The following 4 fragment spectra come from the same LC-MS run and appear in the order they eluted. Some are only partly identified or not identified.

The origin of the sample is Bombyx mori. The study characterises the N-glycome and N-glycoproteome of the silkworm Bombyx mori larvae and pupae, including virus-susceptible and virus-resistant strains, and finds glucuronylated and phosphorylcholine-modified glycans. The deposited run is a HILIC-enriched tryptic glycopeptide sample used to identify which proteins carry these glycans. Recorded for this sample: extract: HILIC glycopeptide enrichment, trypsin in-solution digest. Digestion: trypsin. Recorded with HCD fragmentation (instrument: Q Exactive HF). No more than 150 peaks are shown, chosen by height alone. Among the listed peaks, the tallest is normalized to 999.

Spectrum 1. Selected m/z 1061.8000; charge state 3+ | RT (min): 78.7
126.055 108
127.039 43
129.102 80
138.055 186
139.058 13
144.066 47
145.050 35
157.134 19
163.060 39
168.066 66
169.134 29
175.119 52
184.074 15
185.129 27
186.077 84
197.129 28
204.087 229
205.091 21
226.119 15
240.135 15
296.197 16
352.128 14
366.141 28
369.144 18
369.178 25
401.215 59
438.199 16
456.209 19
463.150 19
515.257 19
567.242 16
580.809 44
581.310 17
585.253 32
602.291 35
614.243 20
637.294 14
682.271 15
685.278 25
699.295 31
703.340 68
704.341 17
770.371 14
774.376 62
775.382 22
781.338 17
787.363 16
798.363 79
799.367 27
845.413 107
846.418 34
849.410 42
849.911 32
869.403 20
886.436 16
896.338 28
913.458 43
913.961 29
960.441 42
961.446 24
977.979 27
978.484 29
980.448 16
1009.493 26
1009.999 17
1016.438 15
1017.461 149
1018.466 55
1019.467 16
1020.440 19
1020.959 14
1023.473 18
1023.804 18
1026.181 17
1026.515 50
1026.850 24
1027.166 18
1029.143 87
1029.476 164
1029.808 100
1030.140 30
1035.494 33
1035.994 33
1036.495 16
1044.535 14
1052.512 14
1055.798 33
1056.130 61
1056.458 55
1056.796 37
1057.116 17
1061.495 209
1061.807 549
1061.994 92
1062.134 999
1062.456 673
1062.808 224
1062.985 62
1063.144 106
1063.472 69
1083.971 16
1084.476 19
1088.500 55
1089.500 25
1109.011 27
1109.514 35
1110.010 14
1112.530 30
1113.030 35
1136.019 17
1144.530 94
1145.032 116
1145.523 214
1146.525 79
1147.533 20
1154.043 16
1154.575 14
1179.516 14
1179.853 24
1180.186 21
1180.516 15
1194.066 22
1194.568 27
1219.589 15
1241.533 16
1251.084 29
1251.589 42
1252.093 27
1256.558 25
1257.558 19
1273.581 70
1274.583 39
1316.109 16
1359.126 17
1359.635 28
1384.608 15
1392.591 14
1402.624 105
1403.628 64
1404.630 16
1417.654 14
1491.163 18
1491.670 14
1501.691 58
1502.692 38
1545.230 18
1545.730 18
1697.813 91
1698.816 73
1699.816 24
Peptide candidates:
#1 IAS[Phospho]DSENVAM[Oxidation]DEKPVVEQGAGDAATSNPER [0.95]
#2 IASDS[Phospho]ENVAM[Oxidation]DEKPVVEQGAGDAATSNPER [0.05]
Backbone bonds with an ion: 25 of 29; Species: Bombyx mori; Observed mass: 3182.378 Da
Peak assignments (best match):
* 157.134 = a2+
* 169.134 = internal-PV-CO
* 175.119 = y1+
* 185.129 = b2+
* 197.129 = internal-PV
* 296.197 = internal-PVV
* 352.128 = b3+
* 369.178 = b4-H3PO4+
* 401.215 = y3+
* 456.209 = b5-H3PO4+
* 463.150 = internal-AM[Oxidation]DE
* 515.257 = y4+
* 585.253 = b6-H3PO4+
* 602.291 = y5+
* 637.294 = y13++
* 699.295 = b7-H3PO4+
* 703.340 = y6+
* 704.341 = y6+ M+1
* 774.376 = y7+
* 775.382 = y7+ M+1
* 798.363 = b8-H3PO4+
* 799.367 = b8-H3PO4+ M+1
* 845.413 = y8+
* 846.418 = y8+ M+1
* 849.410 = y17++
* 849.911 = y17++ M+1
* 869.403 = b9-H3PO4+
* 896.338 = b8+
* 913.458 = y18++
* 913.961 = y18++ M+1
* 960.441 = y9+
* 961.446 = y9+ M+1
* 977.979 = y19++
* 978.484 = y19++ M+1
* 1016.438 = b10-H3PO4+
* 1017.461 = y10+
* 1018.466 = y10+ M+1
* 1019.467 = y10+ M+2
* 1029.143 = parent-H3PO4+++
* 1029.476 = parent-H3PO4+++ M+1
* 1029.808 = parent-H3PO4+++ M+2
* 1030.140 = parent-H3PO4+++ M+3
* 1035.494 = y20++
* 1035.994 = y20++ M+1
* 1036.495 = y20++ M+2
* 1055.798 = parent-H2O+++
* 1056.130 = parent-H2O+++ M+1
* 1056.458 = parent-H2O+++ M+2
* 1056.796 = parent-H2O+++ M+3
* 1061.807 = parent+++
* 1062.134 = parent+++ M+1
* 1083.971 = b20++
* 1084.476 = b20++ M+1
* 1088.500 = y11+
* 1089.500 = y11+ M+1
* 1109.011 = y21++
* 1109.514 = y21++ M+1
* 1110.010 = y21++ M+2
* 1112.530 = y22-CH4SO++
* 1113.030 = y22-CH4SO++ M+1
* 1136.019 = y22-NH3++
* 1144.530 = y22++
* 1145.032 = y22++ M+1
* 1145.523 = y12+
* 1146.525 = y12+ M+1
* 1147.533 = y12+ M+2
* 1194.066 = y23++
* 1194.568 = y23++ M+1
* 1251.084 = y24++
* 1251.589 = y24++ M+1
* 1252.093 = y24++ M+2
* 1256.558 = y13-NH3+
* 1257.558 = y13-NH3+ M+1
* 1273.581 = y13+
* 1274.583 = y13+ M+1
* 1359.126 = y26++
* 1359.635 = y26++ M+1
* 1384.608 = y14-H2O+
* 1402.624 = y14+
* 1403.628 = y14+ M+1
* 1404.630 = y14+ M+2
* 1501.691 = y15+
* 1502.692 = y15+ M+1
* 1697.813 = y17+
* 1698.816 = y17+ M+1
* 1699.816 = y17+ M+2

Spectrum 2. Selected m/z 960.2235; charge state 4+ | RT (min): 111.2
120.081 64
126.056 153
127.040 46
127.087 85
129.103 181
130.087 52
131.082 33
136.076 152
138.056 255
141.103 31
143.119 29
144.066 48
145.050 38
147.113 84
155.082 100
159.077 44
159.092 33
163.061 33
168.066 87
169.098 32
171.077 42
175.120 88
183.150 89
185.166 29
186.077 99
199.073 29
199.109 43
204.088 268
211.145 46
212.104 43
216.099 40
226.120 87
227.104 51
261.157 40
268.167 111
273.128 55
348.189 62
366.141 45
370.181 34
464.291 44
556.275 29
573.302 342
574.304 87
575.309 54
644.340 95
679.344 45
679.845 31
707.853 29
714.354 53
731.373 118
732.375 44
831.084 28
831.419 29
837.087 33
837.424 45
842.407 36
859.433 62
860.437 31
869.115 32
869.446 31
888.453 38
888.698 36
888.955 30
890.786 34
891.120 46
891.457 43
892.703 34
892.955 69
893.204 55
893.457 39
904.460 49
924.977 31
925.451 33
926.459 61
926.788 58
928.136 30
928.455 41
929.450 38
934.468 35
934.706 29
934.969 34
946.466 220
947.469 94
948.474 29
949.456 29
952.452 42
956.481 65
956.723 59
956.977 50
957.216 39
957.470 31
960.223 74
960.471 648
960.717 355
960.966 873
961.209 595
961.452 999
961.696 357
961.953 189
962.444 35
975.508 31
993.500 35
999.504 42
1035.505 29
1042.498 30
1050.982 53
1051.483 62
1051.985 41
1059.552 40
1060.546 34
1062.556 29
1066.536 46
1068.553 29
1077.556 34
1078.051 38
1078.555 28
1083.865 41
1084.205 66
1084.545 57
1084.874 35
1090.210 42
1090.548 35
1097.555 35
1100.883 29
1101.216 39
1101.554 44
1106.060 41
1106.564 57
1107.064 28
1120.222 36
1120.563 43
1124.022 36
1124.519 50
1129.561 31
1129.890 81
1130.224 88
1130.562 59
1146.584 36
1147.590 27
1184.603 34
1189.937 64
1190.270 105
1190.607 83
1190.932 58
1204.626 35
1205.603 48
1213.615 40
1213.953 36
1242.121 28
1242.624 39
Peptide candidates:
#1 GPAPEPPLTNGEHKEEVPETAHDVTAASADITVDSVR picked at isotope +1 [0.50]
#2 GPAPEPPLTN[Deamidated]GEHKEEVPETAHDVTAASADITVDSVR [0.10]
#3 anything else [0.40]
Observed mass: 3836.865 Da (M+1 peak)
Peak assignments (best match):
* 127.087 = a2+
* 155.082 = b2+
* 175.120 = y1+
* 226.120 = b3+
* 644.340 = y13-H2O++
* 842.407 = b16++
* 956.481 = b10-H2O+
* 975.508 = y9+
* 1062.556 = y10+
* 1068.553 = y21-H2O++
* 1077.556 = y21++
* 1078.051 = y21++ M+1
* 1078.555 = y21++ M+2
* 1204.626 = y12+

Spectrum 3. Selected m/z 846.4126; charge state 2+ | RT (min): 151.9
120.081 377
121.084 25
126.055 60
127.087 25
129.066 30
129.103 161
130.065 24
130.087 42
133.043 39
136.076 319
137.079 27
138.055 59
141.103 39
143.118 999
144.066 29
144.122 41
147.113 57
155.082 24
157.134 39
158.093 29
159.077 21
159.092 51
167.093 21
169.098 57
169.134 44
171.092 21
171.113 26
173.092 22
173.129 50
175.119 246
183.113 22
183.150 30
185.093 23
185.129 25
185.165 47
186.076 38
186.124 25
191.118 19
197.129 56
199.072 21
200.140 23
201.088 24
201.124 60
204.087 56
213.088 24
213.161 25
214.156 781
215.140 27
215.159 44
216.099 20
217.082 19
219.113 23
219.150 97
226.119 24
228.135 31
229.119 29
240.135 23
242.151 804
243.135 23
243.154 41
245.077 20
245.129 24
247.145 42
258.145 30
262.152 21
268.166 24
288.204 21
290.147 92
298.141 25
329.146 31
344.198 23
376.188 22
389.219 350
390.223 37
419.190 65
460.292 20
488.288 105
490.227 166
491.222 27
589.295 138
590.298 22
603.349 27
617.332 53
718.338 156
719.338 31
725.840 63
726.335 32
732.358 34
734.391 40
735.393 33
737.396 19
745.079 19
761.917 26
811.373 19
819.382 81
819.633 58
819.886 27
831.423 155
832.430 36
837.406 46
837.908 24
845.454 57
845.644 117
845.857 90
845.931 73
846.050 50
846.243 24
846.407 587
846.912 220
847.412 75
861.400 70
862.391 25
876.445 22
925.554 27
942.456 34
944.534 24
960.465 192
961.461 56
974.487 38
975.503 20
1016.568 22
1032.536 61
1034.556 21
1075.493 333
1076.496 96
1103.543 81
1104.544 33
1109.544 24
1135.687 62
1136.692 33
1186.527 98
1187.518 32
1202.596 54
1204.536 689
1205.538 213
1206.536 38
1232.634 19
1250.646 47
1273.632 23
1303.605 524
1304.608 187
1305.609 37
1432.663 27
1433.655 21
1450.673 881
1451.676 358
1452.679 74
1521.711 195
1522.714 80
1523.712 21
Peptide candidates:
#1 [Carbamidomethyl]-LAFVEDELEVAEDR [0.85]
#2 anything else [0.15]
Backbone bonds with an ion: 13 of 13; Species: Bombyx mori; Observed mass: 1690.811 Da
Peak assignments:
* 120.081 = imm F
* 121.084 = imm F M+1
* 143.118 = a1+
* 144.122 = a1+ M+1
* 158.093 = y1-NH3+
* 171.113 = b1+
* 173.092 = internal-AE-CO
* 175.119 = y1+
* 191.118 = internal-AF-CO
* 201.088 = internal-AE
* 201.124 = internal-VE-CO
* 214.156 = a2+
* 215.140 = internal-EL-CO
* 215.159 = a2+ M+1
* 217.082 = internal-ED-CO
* 219.113 = internal-AF
* 219.150 = internal-FV-CO
* 229.119 = internal-VE
* 242.151 = b2+
* 243.135 = internal-EL
* 243.154 = b2+ M+1
* 245.077 = internal-ED
* 247.145 = internal-FV
* 290.147 = y2+
* 376.188 = internal-FVE
* 389.219 = b3+
* 390.223 = b3+ M+1
* 419.190 = y3+
* 460.292 = a4+
* 488.288 = b4+
* 490.227 = y4+
* 589.295 = y5+
* 590.298 = y5+ M+1
* 617.332 = b5+
* 718.338 = y6+
* 719.338 = y6+ M+1
* 725.840 = y12++
* 726.335 = y12++ M+1
* 732.358 = b6+
* 831.423 = y7+
* 832.430 = y7+ M+1
* 837.406 = parent-H2O++
* 837.908 = parent-H2O++ M+1
* 846.407 = parent++
* 846.912 = parent++ M+1
* 847.412 = parent++ M+2
* 861.400 = b7+
* 942.456 = y8-H2O+
* 960.465 = y8+
* 961.461 = y8+ M+1
* 974.487 = b8+
* 1075.493 = y9+
* 1076.496 = y9+ M+1
* 1186.527 = y10-H2O+
* 1202.596 = b10+
* 1204.536 = y10+
* 1205.538 = y10+ M+1
* 1206.536 = y10+ M+2
* 1273.632 = b11+
* 1303.605 = y11+
* 1304.608 = y11+ M+1
* 1305.609 = y11+ M+2
* 1432.663 = y12-H2O+
* 1433.655 = y12-H2O+ M+1
* 1450.673 = y12+
* 1451.676 = y12+ M+1
* 1452.679 = y12+ M+2
* 1521.711 = y13+
* 1522.714 = y13+ M+1
* 1523.712 = y13+ M+2

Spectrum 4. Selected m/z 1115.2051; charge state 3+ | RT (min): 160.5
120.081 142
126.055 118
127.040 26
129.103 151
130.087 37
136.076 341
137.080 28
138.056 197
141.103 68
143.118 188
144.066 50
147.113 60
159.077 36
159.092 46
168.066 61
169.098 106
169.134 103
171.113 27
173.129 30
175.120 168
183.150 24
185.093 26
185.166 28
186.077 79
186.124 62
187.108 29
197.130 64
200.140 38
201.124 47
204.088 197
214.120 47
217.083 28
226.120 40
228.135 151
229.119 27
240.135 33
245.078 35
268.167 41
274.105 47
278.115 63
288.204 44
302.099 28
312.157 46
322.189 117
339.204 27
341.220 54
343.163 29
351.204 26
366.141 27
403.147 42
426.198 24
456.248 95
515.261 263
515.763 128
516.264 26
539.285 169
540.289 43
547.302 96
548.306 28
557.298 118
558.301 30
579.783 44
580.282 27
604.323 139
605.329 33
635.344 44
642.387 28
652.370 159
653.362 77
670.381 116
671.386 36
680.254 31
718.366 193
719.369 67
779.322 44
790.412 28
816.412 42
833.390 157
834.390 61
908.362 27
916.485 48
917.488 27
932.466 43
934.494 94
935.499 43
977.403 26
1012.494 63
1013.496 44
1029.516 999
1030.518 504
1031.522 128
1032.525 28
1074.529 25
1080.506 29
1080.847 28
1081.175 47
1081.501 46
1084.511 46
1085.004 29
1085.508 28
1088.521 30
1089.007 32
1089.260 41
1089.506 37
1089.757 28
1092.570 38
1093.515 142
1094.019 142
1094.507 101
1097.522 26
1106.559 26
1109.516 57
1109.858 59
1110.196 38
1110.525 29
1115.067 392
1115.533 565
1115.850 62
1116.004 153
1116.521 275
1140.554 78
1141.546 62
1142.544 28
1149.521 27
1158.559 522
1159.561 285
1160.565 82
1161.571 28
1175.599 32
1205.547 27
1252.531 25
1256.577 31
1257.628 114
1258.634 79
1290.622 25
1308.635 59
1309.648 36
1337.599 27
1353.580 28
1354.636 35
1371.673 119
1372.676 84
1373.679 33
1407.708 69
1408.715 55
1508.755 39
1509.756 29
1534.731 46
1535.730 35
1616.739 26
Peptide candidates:
#1 [Carbamidomethyl]-LGLDTLYTGTTDVTGDEYNVEPVDNGPGAFR [0.75]
#2 anything else [0.25]
Observed mass: 3342.593 Da
Peak assignments:
* 120.081 = imm F
* 136.076 = imm Y
* 137.080 = imm Y M+1
* 143.118 = a1+
* 159.077 = internal-TG
* 169.134 = internal-PV-CO
* 171.113 = b1+
* 173.129 = internal-VT-CO
* 175.120 = y1+
* 186.124 = internal-NV-CO
* 197.130 = internal-PV
* 200.140 = a2+
* 201.124 = internal-VT
* 214.120 = internal-NV
* 217.083 = internal-DT
* 226.120 = internal-PGA
* 228.135 = b2+
* 229.119 = internal-LD
* 245.078 = internal-DE
* 274.105 = internal-TGD
* 278.115 = internal-YN
* 302.099 = internal-GDE
* 312.157 = internal-PVD
* 322.189 = y2+
* 341.220 = b3+
* 343.163 = internal-NVE
* 403.147 = internal-TGDE
* 426.198 = internal-PVDN
* 456.248 = b4+
* 515.261 = y10++
* 515.763 = y10++ M+1
* 516.264 = y10++ M+2
* 539.285 = b5-H2O+
* 540.289 = b5-H2O+ M+1
* 547.302 = y5+
* 548.306 = y5+ M+1
* 557.298 = b5+
* 558.301 = b5+ M+1
* 579.783 = y11++
* 580.282 = y11++ M+1
* 604.323 = y6+
* 605.329 = y6+ M+1
* 642.387 = a6+
* 652.370 = b6-H2O+
* 670.381 = b6+
* 671.386 = b6+ M+1
* 718.366 = y7+
* 719.369 = y7+ M+1
* 833.390 = y8+
* 834.390 = y8+ M+1
* 916.485 = b8-H2O+
* 917.488 = b8-H2O+ M+1
* 932.466 = y9+
* 934.494 = b8+
* 935.499 = b8+ M+1
* 1012.494 = y10-NH3+
* 1013.496 = y10-NH3+ M+1
* 1029.516 = y10+
* 1030.518 = y10+ M+1
* 1031.522 = y10+ M+2
* 1032.525 = y10+ M+3
* 1092.570 = b10+
* 1109.516 = parent-NH3+++
* 1109.858 = parent-NH3+++ M+1
* 1110.196 = parent-NH3+++ M+2
* 1110.525 = parent-NH3+++ M+3
* 1140.554 = y11-H2O+
* 1158.559 = y11+
* 1159.561 = y11+ M+1
* 1160.565 = y11+ M+2
* 1161.571 = y11+ M+3
* 1175.599 = b11-H2O+
* 1205.547 = y23++
* 1257.628 = y12+
* 1258.634 = y12+ M+1
* 1290.622 = b12-H2O+
* 1308.635 = b12+
* 1309.648 = b12+ M+1
* 1337.599 = y25++
* 1354.636 = y13-NH3+
* 1371.673 = y13+
* 1372.676 = y13+ M+1
* 1373.679 = y13+ M+2
* 1407.708 = b13+
* 1408.715 = b13+ M+1
* 1508.755 = b14+
* 1509.756 = b14+ M+1
* 1534.731 = y14+
* 1535.730 = y14+ M+1